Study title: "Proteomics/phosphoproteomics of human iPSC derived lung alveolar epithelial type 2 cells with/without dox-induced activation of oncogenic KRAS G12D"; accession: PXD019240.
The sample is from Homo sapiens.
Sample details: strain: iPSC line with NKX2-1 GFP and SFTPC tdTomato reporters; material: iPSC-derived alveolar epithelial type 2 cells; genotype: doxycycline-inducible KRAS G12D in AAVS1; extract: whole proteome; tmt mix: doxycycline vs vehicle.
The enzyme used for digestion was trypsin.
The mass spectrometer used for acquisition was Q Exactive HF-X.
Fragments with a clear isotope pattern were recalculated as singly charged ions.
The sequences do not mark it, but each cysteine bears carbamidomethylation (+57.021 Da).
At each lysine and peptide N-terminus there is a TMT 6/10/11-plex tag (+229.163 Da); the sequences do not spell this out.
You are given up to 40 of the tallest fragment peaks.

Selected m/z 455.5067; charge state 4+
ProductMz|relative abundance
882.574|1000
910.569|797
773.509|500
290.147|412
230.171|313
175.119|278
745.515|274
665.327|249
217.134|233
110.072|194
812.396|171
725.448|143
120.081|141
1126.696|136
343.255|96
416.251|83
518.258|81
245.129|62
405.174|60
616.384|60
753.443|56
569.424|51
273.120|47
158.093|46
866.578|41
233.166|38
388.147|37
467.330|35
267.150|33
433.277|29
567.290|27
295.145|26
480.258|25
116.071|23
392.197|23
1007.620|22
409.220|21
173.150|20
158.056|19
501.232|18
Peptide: WKHPFFLDDR
Est. probability: 0.99
Alternatives: none close
PTMs: only the fixed ones; Elemental formula: C82[13C]8H129N19[15N]2O19; Monoisotopic mass: 1817.9983 Da; Precursor error: -0.3 ppm; Explained intensity: 86%; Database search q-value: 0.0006; Order taken from the database: none
Peaks accounted for:
imm(H): 110.072
imm(F): 120.081
y1-NH3: 158.093
y1: 175.119
internal PF-CO: 217.134
intact tag: 230.171
internal PF: 245.129
internal FF-CO: 267.150
y2-NH3: 273.120
y2: 290.147
internal FF: 295.145
y3-NH3: 388.147
internal PFF: 392.197
y3: 405.174
b1: 416.251
y4-NH3: 501.232
y4: 518.258
y5: 665.327
a2: 745.515
b2: 773.509
y6: 812.396
a3: 882.574
b3: 910.569
b4: 1007.620